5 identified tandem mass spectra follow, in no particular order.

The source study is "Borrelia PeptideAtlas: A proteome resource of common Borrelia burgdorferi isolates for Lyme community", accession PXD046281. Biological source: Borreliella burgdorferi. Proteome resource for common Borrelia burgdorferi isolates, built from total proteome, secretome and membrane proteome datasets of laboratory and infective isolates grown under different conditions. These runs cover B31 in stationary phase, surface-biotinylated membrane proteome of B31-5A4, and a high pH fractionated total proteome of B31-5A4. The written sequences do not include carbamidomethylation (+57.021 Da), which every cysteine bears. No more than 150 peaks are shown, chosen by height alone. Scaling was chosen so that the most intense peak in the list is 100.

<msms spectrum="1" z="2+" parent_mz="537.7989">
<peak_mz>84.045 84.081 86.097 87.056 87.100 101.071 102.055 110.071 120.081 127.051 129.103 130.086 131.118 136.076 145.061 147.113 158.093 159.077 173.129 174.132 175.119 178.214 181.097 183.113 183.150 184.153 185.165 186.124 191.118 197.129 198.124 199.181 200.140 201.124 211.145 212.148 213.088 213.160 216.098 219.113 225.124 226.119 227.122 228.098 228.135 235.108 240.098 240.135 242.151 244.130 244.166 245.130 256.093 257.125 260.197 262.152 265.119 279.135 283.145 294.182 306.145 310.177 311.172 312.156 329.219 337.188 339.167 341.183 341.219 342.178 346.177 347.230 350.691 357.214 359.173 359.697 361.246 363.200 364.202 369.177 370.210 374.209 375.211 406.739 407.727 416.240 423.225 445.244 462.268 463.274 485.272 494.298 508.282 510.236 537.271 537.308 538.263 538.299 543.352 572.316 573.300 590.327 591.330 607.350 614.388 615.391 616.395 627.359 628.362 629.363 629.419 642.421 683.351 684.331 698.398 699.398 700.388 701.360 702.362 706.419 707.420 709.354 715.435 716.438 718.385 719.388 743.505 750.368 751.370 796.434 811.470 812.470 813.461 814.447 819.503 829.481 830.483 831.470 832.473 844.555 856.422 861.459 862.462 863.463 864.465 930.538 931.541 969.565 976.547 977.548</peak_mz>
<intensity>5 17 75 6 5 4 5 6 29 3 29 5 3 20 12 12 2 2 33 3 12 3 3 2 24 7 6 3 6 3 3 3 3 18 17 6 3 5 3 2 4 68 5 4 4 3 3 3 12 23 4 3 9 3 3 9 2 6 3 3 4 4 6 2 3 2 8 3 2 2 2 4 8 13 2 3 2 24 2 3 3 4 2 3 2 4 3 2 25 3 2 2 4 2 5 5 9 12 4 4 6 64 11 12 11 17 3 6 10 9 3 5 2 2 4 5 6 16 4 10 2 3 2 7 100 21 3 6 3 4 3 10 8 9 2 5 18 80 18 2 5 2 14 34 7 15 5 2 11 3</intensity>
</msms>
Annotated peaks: 175.119 is y1 +R | 262.152 is y2 +S | 363.200 is y3 +T | 462.268 is y4 +V | 590.327 is y5 +Q | 718.385 is y6 +Q | 359.697 is y6^2 | 831.470 is y7 +L | 416.240 is y7^2 | 930.538 is y8 +V | 158.093 is y1-NH3 | 445.244 is y4-NH3 | 572.316 is y5-H2O | 573.300 is y5-NH3 | 701.360 is y6-NH3 | 350.691 is y6-H2O^2 | 813.461 is y7-H2O | 814.447 is y7-NH3 | 407.727 is y7-NH3^2 | 225.124 is b2-H2O | 537.308 is precursor^2 | 173.129 is int(VT-CO) | 183.113 is int(VT-H2O) | 185.165 is int(VL-CO) | 200.140 is int(QV-CO) | 201.124 is int(VT) | 213.160 is int(VL) | 228.135 is int(QV) | 242.151 is int(LQ) | 257.125 is int(QQ) | 341.219 is int(VLQ) | 370.210 is int(LQQ) | 84.045 is Q-NH3 immonium | 86.097 is L/I immonium | 101.071 is Q immonium | 87.100 is L/I immonium M+1 | 174.132 is int(VT-CO) M+1 | 364.202 is y3 M+1 | 463.274 is y4 M+1 | 591.330 is y5 M+1 | 702.362 is y6-NH3 M+1 | 719.388 is y6 M+1 | 832.473 is y7 M+1 | 931.541 is y8 M+1
Leading candidate: (+42.01)-TVLQQVTSR with an M+1 precursor
Certainty: 90%

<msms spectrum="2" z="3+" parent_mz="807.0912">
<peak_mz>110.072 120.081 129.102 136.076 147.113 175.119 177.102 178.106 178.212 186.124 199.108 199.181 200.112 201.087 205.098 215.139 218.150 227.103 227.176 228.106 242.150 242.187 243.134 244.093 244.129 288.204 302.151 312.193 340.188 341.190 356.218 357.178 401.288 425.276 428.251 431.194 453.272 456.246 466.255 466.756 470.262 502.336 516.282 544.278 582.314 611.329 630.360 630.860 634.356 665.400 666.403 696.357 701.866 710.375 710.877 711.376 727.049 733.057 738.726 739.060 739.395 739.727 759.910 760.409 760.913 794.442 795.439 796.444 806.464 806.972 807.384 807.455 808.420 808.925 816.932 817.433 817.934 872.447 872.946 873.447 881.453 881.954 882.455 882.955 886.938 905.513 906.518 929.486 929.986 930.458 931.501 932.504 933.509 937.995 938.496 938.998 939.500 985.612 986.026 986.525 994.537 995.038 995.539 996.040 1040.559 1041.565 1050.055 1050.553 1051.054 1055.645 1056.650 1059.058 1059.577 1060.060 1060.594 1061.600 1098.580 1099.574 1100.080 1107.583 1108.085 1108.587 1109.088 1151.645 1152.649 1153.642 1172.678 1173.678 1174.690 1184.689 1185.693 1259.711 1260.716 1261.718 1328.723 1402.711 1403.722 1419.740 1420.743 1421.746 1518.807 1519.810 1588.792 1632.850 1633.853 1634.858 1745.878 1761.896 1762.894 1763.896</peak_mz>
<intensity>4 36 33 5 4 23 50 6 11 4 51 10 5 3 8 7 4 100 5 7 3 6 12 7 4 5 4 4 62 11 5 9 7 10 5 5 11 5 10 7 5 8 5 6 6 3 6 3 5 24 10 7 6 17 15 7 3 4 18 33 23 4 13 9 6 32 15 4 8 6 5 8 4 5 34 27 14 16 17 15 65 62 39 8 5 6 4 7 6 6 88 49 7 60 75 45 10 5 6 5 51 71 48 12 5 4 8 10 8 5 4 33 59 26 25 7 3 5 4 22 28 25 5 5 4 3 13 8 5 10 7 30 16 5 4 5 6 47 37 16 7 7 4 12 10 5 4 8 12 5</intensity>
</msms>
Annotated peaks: 175.119 is y1 +R | 288.204 is y2 +I | 401.288 is y3 +L | 502.336 is y4 +T | 665.400 is y5 +Y | 794.442 is y6 +E | 931.501 is y7 +H | 466.255 is y7^2 | 1172.678 is y9 +LK | 1259.711 is y10 +S | 630.360 is y10^2 | 1419.740 is y11 +C | 710.375 is y11^2 | 1518.807 is y12 +V | 759.910 is y12^2 | 1632.850 is y13 +N | 816.932 is y13^2 | 1761.896 is y14 +E | 881.453 is y14^2 | 937.995 is y15^2 +I | 994.537 is y16^2 +L | 1059.058 is y17^2 +E | 1107.583 is y18^2 +P | 738.726 is y18^3 | 205.098 is b2 +GF | 302.151 is b3 +P | 431.194 is b4 +E | 544.278 is b5 +L | 1402.711 is y11-NH3 | 701.866 is y11-NH3^2 | 872.447 is y14-H2O^2 | 929.486 is y15-NH3^2 | 986.026 is y16-NH3^2 | 1050.055 is y17-H2O^2 | 1098.580 is y18-H2O^2 | 177.102 is a2 | 516.282 is a5 | 199.108 is int(PE-CO) | 199.181 is int(LI-CO) | 215.139 is int(TL) | 227.103 is int(PE) | 227.176 is int(LI) | 242.187 is int(LK) | 243.134 is int(EL) | 244.093 is int(EN) | 340.188 is int(PEL) | 356.218 is int(ELI) | 357.178 is int(IEN) | 453.272 is int(PELI) | 456.246 is int(IENV) | 470.262 is int(LIEN) | 582.314 is int(PELIE) | 696.357 is int(PELIEN) | 110.072 is H immonium | 120.081 is F immonium | 136.076 is Y immonium | 178.106 is a2 M+1 | 200.112 is int(PE-CO) M+1 | 228.106 is int(PE) M+1 | 341.190 is int(PEL) M+1 | 466.756 is y7^2 M+1 | 630.860 is y10^2 M+1 | 666.403 is y5 M+1 | 710.877 is y11^2 M+1 | 711.376 is y11^2 M+2 | 739.060 is y18^3 M+1 | 739.395 is y18^3 M+2 | 739.727 is y18^3 M+3 | 760.409 is y12^2 M+1 | 760.913 is y12^2 M+2 | 795.439 is y6 M+1 | 796.444 is y6 M+2 | 817.433 is y13^2 M+1 | 817.934 is y13^2 M+2 | 872.946 is y14-H2O^2 M+1 | 873.447 is y14-H2O^2 M+2 | 881.954 is y14^2 M+1 | 882.455 is y14^2 M+2 | 882.955 is y14^2 M+3 | 929.986 is y15-NH3^2 M+1 | 932.504 is y7 M+1 | 933.509 is y7 M+2 | 938.496 is y15^2 M+1 | 938.998 is y15^2 M+2 | 939.500 is y15^2 M+3 | 986.525 is y16-NH3^2 M+1 | 995.038 is y16^2 M+1 | 995.539 is y16^2 M+2 | 996.040 is y16^2 M+3 | 1050.553 is y17-H2O^2 M+1 | 1051.054 is y17-H2O^2 M+2 | 1059.577 is y17^2 M+1 | 1108.085 is y18^2 M+1 | 1108.587 is y18^2 M+2 | 1109.088 is y18^2 M+3 | 1173.678 is y9 M+1 | 1174.690 is y9 M+2 | 1260.716 is y10 M+1 | 1261.718 is y10 M+2 | 1403.722 is y11-NH3 M+1 | 1420.743 is y11 M+1 | 1421.746 is y11 M+2 | 1519.810 is y12 M+1 | 1633.853 is y13 M+1 | 1634.858 is y13 M+2 | 1762.894 is y14 M+1 | 1763.896 is y14 M+2
Leading candidate: GFPELIENVCSLKHEYTLIR with an M+1 precursor
Certainty: 99%

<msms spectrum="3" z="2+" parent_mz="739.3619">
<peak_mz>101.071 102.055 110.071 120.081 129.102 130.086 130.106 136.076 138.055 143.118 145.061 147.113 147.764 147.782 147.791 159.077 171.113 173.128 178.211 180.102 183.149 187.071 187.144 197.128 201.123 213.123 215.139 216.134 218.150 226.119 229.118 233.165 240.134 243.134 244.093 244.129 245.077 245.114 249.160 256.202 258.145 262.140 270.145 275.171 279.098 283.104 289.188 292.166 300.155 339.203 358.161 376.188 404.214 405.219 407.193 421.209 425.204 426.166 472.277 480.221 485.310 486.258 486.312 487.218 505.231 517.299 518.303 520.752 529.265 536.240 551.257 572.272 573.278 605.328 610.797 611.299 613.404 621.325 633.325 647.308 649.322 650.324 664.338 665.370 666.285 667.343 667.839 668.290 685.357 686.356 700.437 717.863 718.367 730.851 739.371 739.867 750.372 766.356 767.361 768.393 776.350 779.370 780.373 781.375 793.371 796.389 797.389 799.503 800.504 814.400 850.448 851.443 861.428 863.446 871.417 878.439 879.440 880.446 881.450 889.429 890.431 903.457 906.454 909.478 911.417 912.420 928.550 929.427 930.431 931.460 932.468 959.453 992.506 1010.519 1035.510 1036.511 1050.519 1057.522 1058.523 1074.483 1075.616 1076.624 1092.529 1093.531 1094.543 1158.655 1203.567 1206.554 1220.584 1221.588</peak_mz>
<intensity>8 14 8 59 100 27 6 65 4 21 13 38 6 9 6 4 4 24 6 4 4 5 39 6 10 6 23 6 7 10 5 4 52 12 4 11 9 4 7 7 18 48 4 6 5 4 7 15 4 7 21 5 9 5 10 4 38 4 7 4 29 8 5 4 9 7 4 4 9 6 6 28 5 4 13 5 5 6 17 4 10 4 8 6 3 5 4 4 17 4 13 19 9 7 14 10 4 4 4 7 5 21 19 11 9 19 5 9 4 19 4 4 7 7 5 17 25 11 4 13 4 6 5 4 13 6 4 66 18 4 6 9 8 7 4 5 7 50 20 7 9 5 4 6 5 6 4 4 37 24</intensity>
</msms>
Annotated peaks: 147.113 is y1 +K | 262.140 is y2 +D | 425.204 is y3 +Y | 572.272 is y4 +F | 685.357 is y5 +L | 814.400 is y6 +E | 929.427 is y7 +D | 1057.522 is y8 +K | 529.265 is y8^2 | 1220.584 is y9 +Y | 610.797 is y9^2 | 667.343 is y10^2 +L | 129.102 is y1-H2O | 130.086 is y1-NH3 | 244.129 is y2-H2O | 245.114 is y2-NH3 | 407.193 is y3-H2O | 796.389 is y6-H2O | 911.417 is y7-H2O | 520.752 is y8-NH3^2 | 1203.567 is y9-NH3 | 1035.510 is b8-NH3 | 358.161 is int(DEL) | 426.166 is int(FYD) | 486.258 is int(KDEL) | 505.231 is int(DELF) | 536.240 is int(YKDE) | 102.055 is E immonium | 120.081 is F immonium | 136.076 is Y immonium | 130.106 is y1-H2O M+1 | 573.278 is y4 M+1 | 611.299 is y9^2 M+1 | 667.839 is y10^2 M+1 | 686.356 is y5 M+1 | 797.389 is y6-H2O M+1 | 912.420 is y7-H2O M+1 | 930.431 is y7 M+1 | 1036.511 is b8-NH3 M+1 | 1058.523 is y8 M+1 | 1221.588 is y9 M+1
Leading candidate: (+42.01)-TLYKDELFYDK with an M+1 precursor
Certainty: 90%

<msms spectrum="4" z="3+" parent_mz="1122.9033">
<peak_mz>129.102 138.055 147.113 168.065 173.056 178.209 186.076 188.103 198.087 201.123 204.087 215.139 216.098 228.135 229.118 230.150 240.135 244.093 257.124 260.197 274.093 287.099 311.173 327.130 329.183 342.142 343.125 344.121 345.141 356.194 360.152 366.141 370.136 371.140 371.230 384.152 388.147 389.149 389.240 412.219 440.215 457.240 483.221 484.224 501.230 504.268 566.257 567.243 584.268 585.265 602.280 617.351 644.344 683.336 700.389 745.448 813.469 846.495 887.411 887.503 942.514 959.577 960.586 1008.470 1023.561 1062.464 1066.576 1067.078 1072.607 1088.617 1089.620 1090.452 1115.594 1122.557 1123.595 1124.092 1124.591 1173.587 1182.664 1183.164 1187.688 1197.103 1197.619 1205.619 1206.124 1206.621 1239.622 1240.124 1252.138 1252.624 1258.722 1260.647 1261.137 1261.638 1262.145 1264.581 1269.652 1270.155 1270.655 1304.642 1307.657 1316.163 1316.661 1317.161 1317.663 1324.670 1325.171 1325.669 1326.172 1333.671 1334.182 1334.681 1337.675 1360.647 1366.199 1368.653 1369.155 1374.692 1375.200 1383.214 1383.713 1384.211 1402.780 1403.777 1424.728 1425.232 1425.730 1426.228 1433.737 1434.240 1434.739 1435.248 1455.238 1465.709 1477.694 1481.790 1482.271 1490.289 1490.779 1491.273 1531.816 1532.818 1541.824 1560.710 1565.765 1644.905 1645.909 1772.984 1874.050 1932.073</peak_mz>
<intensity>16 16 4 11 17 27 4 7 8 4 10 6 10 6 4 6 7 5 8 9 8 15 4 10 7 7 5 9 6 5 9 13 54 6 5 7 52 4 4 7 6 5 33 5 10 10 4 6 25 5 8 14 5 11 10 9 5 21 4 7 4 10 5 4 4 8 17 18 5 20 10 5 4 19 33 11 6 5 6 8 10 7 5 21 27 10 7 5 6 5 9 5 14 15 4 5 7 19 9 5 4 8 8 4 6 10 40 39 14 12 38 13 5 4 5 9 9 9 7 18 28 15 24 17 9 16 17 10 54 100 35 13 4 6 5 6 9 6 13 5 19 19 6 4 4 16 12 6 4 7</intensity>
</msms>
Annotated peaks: 147.113 is y1 +K | 260.197 is y2 +I | 389.240 is y3 +E | 504.268 is y4 +D | 617.351 is y5 +L | 745.448 is y6 +K | 846.495 is y7 +T | 959.577 is y8 +I | 1088.617 is y9 +E | 1187.688 is y10 +V | 1258.722 is y11 +A | 1402.780 is y13 +GS | 1531.816 is y14 +E | 1644.905 is y15 +L | 1772.984 is y16 +K | 1874.050 is y17 +T | 1066.576 is y20^2 +SNG | 1205.619 is y22^2 +YD | 1269.652 is y23^2 +Q | 1333.671 is y24^2 +Q | 1383.214 is y25^2 +V | 1433.737 is y26^2 +T | 1490.289 is y27^2 +I | 129.102 is y1-H2O | 371.230 is y3-H2O | 1115.594 is y21-NH3^2 | 1197.103 is y22-NH3^2 | 1260.647 is y23-H2O^2 | 1324.670 is y24-H2O^2 | 1325.171 is y24-NH3^2 | 1374.692 is y25-NH3^2 | 1424.728 is y26-H2O^2 | 1481.790 is y27-NH3^2 | 683.336 is b6-H2O | 198.087 is int(GSA-H2O) | 201.123 is int(TV) | 215.139 is int(TI) | 216.098 is int(GSA) | 228.135 is int(VQ) | 229.118 is int(VE) | 230.150 is int(TK) | 257.124 is int(QQ) | 311.173 is int(TVQ-H2O) | 329.183 is int(TVQ) | 345.141 is int(EGSA) | 356.194 is int(VQQ) | 360.152 is int(SNGT) | 457.240 is int(TVQQ) | 960.586 is y8 M+1 | 1067.078 is y20^2 M+1 | 1089.620 is y9 M+1 | 1197.619 is y22-NH3^2 M+1 | 1206.124 is y22^2 M+1 | 1206.621 is y22^2 M+2 | 1261.137 is y23-H2O^2 M+1 | 1261.638 is y23-H2O^2 M+2 | 1262.145 is y23-H2O^2 M+3 | 1270.155 is y23^2 M+1 | 1270.655 is y23^2 M+2 | 1325.669 is y24-NH3^2 M+1 | 1326.172 is y24-NH3^2 M+2 | 1334.182 is y24^2 M+1 | 1334.681 is y24^2 M+2 | 1375.200 is y25-NH3^2 M+1 | 1383.713 is y25^2 M+1 | 1384.211 is y25^2 M+2 | 1403.777 is y13 M+1 | 1425.232 is y26-H2O^2 M+1 | 1425.730 is y26-H2O^2 M+2 | 1426.228 is y26-H2O^2 M+3 | 1434.240 is y26^2 M+1 | 1434.739 is y26^2 M+2 | 1435.248 is y26^2 M+3 | 1482.271 is y27-NH3^2 M+1 | 1490.779 is y27^2 M+1 | 1491.273 is y27^2 M+2 | 1532.818 is y14 M+1 | 1645.909 is y15 M+1
Leading candidate: (+42.01)-EN(+0.98)TITVQQYDSNGTKLEGSAVEITKLDEIK
Certainty: 99%

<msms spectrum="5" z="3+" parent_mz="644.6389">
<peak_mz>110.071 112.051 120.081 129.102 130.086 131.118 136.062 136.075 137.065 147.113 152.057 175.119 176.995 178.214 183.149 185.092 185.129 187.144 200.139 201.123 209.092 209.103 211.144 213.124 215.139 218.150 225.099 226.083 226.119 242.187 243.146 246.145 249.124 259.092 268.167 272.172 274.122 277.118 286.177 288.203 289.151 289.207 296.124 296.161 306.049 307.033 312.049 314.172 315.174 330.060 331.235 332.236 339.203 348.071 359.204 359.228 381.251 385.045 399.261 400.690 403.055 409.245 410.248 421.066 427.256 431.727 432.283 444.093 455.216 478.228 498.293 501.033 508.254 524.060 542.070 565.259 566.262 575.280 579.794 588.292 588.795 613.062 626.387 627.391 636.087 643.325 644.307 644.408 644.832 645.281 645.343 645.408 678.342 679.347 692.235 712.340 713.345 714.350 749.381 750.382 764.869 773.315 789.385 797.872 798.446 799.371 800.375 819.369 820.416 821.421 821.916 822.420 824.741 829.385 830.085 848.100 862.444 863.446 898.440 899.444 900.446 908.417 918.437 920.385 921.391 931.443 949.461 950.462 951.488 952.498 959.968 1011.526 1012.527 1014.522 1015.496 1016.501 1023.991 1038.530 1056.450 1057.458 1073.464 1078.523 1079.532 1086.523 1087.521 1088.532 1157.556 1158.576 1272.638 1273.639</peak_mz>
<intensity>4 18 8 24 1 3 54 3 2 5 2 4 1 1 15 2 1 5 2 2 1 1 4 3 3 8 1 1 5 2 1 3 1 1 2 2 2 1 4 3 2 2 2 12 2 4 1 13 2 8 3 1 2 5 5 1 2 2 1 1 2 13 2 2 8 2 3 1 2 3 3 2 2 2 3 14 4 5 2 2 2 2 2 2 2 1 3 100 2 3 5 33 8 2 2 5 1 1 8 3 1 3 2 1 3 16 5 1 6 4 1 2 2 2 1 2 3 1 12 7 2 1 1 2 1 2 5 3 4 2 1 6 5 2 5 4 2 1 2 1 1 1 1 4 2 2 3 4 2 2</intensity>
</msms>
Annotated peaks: 175.119 is y1 +R | 272.172 is y2 +P | 359.204 is y3 +S | 575.280 is y5 +TD | 712.340 is y6 +H | 799.371 is y7 +S | 898.440 is y8 +V | 1011.526 is y9 +I | 579.794 is y10^2 +F | 1272.638 is y11 +N | 211.144 is b2 +PI | 455.216 is b4 +ED | 773.315 is b7 +GM(+15.99)N | 920.385 is b8 +F | 908.417 is y16-H2O^2 | 183.149 is a2 | 644.307 is precursor^3 | 110.071 is H immonium | 120.081 is F immonium | 713.345 is y6 M+1 | 714.350 is y6 M+2 | 800.375 is y7 M+1 | 899.444 is y8 M+1 | 900.446 is y8 M+2 | 921.391 is b8 M+1 | 1012.527 is y9 M+1 | 1273.639 is y11 M+1
Leading candidate: PIEDGM(+15.99)NFIVSHTDSPR with an M+1 precursor
Certainty: 99%